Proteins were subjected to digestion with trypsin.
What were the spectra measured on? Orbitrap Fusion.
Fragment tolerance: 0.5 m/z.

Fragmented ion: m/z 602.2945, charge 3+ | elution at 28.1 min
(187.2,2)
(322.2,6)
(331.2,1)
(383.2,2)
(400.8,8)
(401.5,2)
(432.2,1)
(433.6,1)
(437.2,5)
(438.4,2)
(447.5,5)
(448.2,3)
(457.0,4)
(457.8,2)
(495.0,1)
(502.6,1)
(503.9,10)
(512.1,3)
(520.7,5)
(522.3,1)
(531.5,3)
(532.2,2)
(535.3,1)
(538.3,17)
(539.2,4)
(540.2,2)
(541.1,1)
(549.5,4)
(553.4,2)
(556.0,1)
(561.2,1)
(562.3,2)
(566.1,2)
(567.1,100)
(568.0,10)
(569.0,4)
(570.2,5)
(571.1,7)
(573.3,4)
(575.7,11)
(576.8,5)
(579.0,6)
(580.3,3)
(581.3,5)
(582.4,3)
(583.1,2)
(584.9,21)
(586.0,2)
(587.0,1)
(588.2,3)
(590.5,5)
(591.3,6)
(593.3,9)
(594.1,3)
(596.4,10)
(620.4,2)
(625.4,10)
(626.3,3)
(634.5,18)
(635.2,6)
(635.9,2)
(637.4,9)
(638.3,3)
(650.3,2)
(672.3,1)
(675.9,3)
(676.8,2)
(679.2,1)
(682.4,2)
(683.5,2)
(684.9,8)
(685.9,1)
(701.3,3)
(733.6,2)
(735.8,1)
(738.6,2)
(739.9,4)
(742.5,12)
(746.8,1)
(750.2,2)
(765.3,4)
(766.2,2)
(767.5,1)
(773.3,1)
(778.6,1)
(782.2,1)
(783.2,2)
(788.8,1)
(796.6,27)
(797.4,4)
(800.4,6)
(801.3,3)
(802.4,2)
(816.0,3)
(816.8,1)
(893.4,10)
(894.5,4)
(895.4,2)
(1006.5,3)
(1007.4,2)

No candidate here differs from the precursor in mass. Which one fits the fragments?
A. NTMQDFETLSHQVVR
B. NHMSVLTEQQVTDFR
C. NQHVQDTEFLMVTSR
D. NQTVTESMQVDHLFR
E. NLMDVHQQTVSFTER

Final answer: B, NHMSVLTEQQVTDFR. Matching the b and y ions to the spectrum gives 5 for A, 20 for B, 4 for C, 7 for D and 4 for E.

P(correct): 99%
Matched peaks: 322.2 (y2), 437.2 (y3), 538.3 (y4), 539.2 (y4 isotope), 562.3 (y9++), 575.7 (b10-H2O++), 584.9 (b10++), 596.4 (parent-H2O+++), 625.4 (b11-H2O++), 634.5 (b11++), 637.4 (y5), 638.3 (y5 isotope), 682.4 (b6), 684.9 (b12++), 742.5 (b13++), 816.0 (b14++), 893.4 (y7)